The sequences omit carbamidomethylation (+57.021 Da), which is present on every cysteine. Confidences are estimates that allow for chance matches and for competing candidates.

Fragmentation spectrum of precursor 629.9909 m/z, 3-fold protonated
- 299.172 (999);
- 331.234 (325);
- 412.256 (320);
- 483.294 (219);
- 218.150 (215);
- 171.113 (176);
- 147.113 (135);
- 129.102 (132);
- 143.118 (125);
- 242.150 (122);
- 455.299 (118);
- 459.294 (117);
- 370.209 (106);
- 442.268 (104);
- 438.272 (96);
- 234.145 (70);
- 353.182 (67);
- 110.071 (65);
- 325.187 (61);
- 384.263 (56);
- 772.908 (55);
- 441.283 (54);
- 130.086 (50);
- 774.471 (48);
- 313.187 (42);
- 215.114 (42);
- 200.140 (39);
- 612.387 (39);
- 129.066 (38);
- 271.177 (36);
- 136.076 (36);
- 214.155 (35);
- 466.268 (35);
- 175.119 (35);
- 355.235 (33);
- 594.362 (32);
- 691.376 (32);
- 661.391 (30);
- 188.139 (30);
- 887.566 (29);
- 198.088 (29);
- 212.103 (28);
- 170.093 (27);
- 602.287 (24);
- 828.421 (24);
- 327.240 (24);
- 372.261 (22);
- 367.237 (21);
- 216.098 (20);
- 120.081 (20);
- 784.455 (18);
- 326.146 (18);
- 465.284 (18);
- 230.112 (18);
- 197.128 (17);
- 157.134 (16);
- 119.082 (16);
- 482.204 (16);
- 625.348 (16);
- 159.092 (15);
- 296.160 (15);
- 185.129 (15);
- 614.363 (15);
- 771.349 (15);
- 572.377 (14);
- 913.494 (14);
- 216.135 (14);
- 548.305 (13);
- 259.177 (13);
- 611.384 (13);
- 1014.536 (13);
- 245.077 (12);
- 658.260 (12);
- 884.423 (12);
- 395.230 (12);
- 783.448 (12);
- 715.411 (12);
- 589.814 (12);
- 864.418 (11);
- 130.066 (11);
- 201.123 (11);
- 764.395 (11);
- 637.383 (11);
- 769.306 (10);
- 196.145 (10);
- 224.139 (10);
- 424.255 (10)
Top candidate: GGTQYDQNHIILNTVSK (90%)
Elemental formula: C81H130N24O28
Calculated mass: 1886.9486 Da
Mass error: +1.2 ppm
Measured neutral mass: 1886.951 Da
Order not shown by the fragments: G1-T3, D6-H9, N13-V15
Ions assigned:
| m/z | ion |
|---|---|
| 147.11 | y1 |
| 234.15 | y2 |
| 548.31 | y5 |
| 661.39 | y6 |
| 774.47 | y7 |
| 887.57 | y8 |
| 691.38 | y12(2+) |
| 772.91 | y13(2+) |
| 216.10 | b3 |
| 129.10 | y1-H2O |
| 130.09 | y1-NH3 |
| 216.14 | y2-H2O |
| 625.35 | y11-NH3(2+) |
| 764.40 | y13-NH3(2+) |
| 828.42 | y14-NH3(2+) |
| 198.09 | b3-H2O |
| 326.15 | b4-H2O |
| 110.07 | imm. H |
| 136.08 | imm. Y |

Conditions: The sample analysed here came from Homo sapiens. Cells grown 72 h, crosslinked with DTBP, lysed in RIPA, cell bodies washed off, adhesion complexes scraped, acetone-precipitated, in-gel trypsin digested; nanoLC-MS/MS (UltiMate 3000, Q Exactive HF, 60 min gradient), Mascot/Scaffold spectral counting. Sample conditions: material: integrin adhesion complexes from keratinocytes; time: 72 h culture; extract: DTBP-crosslinked integrin adhesion complex isolation, in-gel trypsin digestion. The digestion used trypsin. Acquired on Q Exactive HF.